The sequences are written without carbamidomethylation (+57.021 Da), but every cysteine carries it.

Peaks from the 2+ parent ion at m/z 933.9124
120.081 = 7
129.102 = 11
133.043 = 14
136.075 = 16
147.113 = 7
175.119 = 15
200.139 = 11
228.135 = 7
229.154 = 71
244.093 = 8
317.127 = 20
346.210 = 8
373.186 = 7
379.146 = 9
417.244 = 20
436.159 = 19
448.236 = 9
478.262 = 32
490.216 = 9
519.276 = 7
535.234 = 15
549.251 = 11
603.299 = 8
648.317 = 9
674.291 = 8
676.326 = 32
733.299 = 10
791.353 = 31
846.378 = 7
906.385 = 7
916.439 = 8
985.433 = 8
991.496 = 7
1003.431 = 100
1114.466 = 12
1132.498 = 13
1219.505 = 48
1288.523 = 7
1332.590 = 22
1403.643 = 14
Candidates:
1. VGCFALSEPDN[Deamidated]GSDAGAAK [confident]
PTMs: deamidation on N11
Molecular formula: C77H119N21O31S
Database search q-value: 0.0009
Residues the ladder does not order: V1-C3, S7-E8, G12-D14, G16-A18
Peak labels: y11 at 1003.431, y13 at 1219.505, y8 at 676.326, y9 at 791.353, y14 at 1332.590, b3 at 317.127, y5 at 417.244, b5 at 535.234, immonium C(cam) at 133.043, y15 at 1403.643, y12-H2O at 1114.466, y2-H2O at 200.139, a2 at 129.102, internal CFA at 379.146, b6 at 648.317, y4 at 346.210, y11-H2O at 985.433, internal DAG at 244.093, y10 at 906.385, b8-H2O at 846.378, immonium F at 120.081, y1 at 147.113

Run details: Peptides were generated by digestion with trypsin. Method used for fragmentation: HCD.